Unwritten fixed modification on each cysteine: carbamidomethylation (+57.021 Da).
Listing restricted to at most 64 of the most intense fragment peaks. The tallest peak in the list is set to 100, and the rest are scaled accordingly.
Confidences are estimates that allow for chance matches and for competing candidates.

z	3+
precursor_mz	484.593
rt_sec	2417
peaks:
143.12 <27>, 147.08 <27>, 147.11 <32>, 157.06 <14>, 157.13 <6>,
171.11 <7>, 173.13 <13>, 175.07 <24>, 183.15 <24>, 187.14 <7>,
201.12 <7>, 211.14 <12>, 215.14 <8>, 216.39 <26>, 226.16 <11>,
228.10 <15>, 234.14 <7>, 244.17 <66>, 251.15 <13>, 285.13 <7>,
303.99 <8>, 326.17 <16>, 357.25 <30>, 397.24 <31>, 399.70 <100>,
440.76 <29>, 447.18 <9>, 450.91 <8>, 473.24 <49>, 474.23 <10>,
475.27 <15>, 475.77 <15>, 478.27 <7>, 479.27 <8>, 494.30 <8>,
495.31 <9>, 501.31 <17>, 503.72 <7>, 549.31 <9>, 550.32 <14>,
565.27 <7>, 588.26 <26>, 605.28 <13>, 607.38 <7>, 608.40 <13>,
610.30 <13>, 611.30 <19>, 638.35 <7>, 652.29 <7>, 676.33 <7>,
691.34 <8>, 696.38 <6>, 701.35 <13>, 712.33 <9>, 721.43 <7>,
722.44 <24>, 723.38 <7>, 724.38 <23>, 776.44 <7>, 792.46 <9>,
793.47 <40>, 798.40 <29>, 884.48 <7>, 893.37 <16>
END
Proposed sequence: TSEHIVFHGPISK (90%)
Molecular formula: C66H102N18O19 | Matched intensity: 9% | Backbone bonds with an ion: 7 of 12 | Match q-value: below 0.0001 | Taxon: Bos taurus | Observed mass: 1450.757 Da
Assignments:
y1	147.11
b4++	228.10
y2	234.14
y12+++	450.91
y5	501.31
y6	638.35
y8	884.48

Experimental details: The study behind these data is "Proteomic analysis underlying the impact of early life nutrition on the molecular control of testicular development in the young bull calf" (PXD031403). The sample was prepared from Bos taurus. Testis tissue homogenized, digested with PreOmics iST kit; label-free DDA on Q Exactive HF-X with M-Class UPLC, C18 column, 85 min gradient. Digestion enzyme: trypsin. Dissociation method: HCD.